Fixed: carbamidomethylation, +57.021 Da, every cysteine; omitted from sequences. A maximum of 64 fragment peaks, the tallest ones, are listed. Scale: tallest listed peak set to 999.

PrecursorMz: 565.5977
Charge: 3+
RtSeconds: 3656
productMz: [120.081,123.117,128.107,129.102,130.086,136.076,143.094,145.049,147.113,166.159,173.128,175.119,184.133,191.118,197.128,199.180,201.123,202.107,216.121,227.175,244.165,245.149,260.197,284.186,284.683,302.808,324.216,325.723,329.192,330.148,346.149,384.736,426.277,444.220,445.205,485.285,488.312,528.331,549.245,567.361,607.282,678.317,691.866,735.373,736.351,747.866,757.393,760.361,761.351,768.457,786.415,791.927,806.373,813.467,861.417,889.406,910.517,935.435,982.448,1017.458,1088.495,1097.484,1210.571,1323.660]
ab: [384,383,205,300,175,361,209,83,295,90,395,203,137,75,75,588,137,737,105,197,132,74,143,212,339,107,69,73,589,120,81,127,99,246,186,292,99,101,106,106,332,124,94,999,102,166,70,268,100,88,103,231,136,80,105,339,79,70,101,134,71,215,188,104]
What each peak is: 175.12 y1 +R; 329.19 y3 +GP; 444.22 y4 +D; 607.28 y5 +Y; 678.32 y6 +A; 806.37 y8 +AG; 760.36 b6; 889.41 b7 +E; 445.21 b7 2+; 1017.46 b9 +AG; 1088.50 b10 +A; 128.11 a1; 120.08 imm(F); 136.08 imm(Y)
Proposed peptide: [+42.0106]-IFRDGEEAGAYDGPR (confidence 45%)
Precursor neutral mass: 1693.771 Da

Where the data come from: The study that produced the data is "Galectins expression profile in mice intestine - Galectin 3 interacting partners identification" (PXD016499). The sample comes from Mus musculus. Sample conditions: strain: C57BL/6; material: jejunum enterocytes. Protease for the digest: trypsin. Tandem mass spectra were obtained by HCD.